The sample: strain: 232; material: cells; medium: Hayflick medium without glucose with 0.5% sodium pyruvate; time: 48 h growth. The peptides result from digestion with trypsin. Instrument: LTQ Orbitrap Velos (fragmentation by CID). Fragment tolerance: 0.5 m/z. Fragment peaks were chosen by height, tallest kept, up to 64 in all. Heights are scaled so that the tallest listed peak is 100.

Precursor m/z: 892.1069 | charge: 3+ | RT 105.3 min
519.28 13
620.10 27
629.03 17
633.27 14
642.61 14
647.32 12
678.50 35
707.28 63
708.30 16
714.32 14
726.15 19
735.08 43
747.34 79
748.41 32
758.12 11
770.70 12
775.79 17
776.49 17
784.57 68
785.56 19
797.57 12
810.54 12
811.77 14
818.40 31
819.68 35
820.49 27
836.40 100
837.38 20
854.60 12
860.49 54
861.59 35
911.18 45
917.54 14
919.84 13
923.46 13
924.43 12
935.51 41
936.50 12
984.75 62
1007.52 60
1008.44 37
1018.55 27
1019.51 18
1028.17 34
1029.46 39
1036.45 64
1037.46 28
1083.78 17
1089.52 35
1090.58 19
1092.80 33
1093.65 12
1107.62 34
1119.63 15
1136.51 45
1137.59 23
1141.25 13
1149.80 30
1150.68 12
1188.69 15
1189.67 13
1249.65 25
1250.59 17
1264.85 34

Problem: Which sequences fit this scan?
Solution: SHDFLNAPAATMVLVATVESENTEK
Confidence: 0.99

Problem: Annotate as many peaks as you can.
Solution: y6 707.28; y7 836.40; y8 935.51; y9 1036.45; y10 1107.62; b6 714.32; b12++ 629.03; b13++ 678.50; b14++ 735.08; b15++ 784.57; b19++ 984.75; b20++ 1028.17; b21++ 1092.80; b22++ 1149.80; b24++ 1264.85; y8-H2O 917.54; y9-H2O 1018.55; y11-H2O 1188.69; b21-H2O++ 1083.78; b12-H2O++ or y5 620.10; y6 iso1 708.30; y7 iso1 837.38; y8 iso1 936.50; y9-H2O iso1 1019.51; y9 iso1 1037.46; y11-H2O iso1 1189.67

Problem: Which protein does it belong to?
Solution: Lppt protein (mhp384, Q600S0, Mesomycoplasma hyopneumoniae), residues 838 to 862.

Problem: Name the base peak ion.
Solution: m/z 836.40 is identified as y7, representing the last 7 residues (ESENTEK), charge 1+.